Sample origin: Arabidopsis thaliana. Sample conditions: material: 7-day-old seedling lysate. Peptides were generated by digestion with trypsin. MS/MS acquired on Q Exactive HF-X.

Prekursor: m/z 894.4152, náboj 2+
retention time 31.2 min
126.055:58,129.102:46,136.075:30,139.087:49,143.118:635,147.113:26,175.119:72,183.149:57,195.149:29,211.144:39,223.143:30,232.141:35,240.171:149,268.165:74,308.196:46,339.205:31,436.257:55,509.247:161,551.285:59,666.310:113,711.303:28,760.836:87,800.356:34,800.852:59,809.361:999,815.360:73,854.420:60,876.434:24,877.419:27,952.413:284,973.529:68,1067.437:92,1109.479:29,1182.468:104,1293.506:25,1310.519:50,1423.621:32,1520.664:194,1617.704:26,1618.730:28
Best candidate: [Carbamidomethyl]-LPPLQDDGPSSDNYGR
ID confidence: 85%
Error: +2.0 ppm
Bonds covered: 11 of 15
Annotated peaks: immonium Y at 136.075, a1 at 143.118, y1 at 175.119, internal-PL-CO at 183.149, internal-PL at 211.144, y2 at 232.141, a2 at 240.171, b2 at 268.165, internal-PPL at 308.196, internal-PLQ at 339.205, internal-PPLQ at 436.257, y4 at 509.247, internal-PPLQD at 551.285, internal-PPLQDD at 666.310, y6 at 711.303, y14²⁺ at 760.836, y15-H2O²⁺ at 800.356, y15-NH3²⁺ at 800.852, y15²⁺ at 809.361, y9 at 952.413, y10 at 1067.437, y11 at 1182.468, y12-NH3 at 1293.506, y12 at 1310.519, y13 at 1423.621, y14 at 1520.664, y15 at 1617.704